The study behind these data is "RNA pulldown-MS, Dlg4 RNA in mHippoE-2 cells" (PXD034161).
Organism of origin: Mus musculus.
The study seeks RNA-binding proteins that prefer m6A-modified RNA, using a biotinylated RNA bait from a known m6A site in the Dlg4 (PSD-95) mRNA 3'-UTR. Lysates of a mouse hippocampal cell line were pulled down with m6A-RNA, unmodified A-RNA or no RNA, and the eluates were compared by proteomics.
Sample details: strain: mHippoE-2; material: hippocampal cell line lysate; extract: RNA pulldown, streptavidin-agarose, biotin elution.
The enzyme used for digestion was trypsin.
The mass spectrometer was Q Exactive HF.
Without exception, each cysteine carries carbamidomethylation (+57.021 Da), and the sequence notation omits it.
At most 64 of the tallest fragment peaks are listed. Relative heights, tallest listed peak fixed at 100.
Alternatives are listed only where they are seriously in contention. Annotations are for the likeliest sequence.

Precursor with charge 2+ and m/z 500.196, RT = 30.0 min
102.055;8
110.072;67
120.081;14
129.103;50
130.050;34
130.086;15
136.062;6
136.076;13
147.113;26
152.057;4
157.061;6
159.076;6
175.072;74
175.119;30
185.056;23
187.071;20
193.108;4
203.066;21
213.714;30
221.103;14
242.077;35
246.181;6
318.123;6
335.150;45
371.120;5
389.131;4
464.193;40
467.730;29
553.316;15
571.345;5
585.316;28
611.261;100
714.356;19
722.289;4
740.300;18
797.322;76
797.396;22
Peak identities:
175.119 y1 +R
335.150 y2 +C
464.193 y3 +E
611.261 y4 +F
740.300 y5 +E
797.322 y6 +G
203.066 b2 +DS
389.131 b4 +GE
318.123 y2-NH3
722.289 y5-H2O
185.056 b2-H2O
242.077 b3-H2O
371.120 b4-H2O
175.072 a2
159.076 int(GE-CO)
187.071 int(GE)
102.055 immonium E
120.081 immonium F
Suggested sequence: DSGEFECR, 99%
Modifications: only the fixed ones; Elemental formula: C39H58N12O17S; Theoretical neutral mass: 998.3764 Da; Explained intensity: 57%; Organism: Mus musculus; Precursor neutral mass: 998.377 Da